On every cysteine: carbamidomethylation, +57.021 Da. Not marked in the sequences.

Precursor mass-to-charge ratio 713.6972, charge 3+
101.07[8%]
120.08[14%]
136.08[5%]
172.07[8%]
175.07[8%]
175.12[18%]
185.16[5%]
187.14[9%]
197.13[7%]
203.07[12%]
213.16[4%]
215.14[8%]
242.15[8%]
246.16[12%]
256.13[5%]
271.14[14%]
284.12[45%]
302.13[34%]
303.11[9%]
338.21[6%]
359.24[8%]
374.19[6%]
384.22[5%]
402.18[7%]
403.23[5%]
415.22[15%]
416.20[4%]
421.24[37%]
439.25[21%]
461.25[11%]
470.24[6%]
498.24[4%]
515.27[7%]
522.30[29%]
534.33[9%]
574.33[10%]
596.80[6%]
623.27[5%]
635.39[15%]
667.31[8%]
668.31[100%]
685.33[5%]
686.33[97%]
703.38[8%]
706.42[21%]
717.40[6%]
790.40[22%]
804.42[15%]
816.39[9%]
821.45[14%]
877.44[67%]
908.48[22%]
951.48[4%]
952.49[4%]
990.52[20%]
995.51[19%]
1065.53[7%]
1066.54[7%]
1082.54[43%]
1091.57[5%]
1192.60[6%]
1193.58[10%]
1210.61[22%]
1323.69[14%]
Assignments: y1 at 175.12 | y2 at 246.16 | y3 at 359.24 | y4 at 522.30 | y5 at 635.39 | y6 at 706.42 | y7 at 821.45 | y8 at 908.48 | y9 at 995.51 | y10 at 1082.54 | y11 at 1210.61 | y12 at 1323.69 | b2 at 203.07 | b3 at 302.13 | b4 at 415.22 | b8 at 816.39 | y7-NH3 at 804.42 | y11-H2O at 1192.60 | y11-NH3 at 1193.58 | y11-H2O^2 at 596.80 | b3-H2O at 284.12 | a2 at 175.07 | GN internal at 172.07 | VI-CO internal at 185.16 | VI internal at 213.16 | LQ internal at 242.15 | GNV internal at 271.14 | GNVL internal at 384.22 | MGNV internal at 402.18 | imm Q at 101.07 | imm Y at 136.08
Best match: DSVIMGNVLQSSSDAIYLAR
Confidence: 99%
Elemental formula: C91H151N25O32S
Mass error: +0.9 ppm
Bond coverage: 15 of 19
Observed mass: 2138.070 Da

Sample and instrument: Source species: Homo sapiens. Recorded for this sample: material: liver tissue; method: LC-MS/MS, Q Exactive HF. The technique used to fragment the peptides was HCD.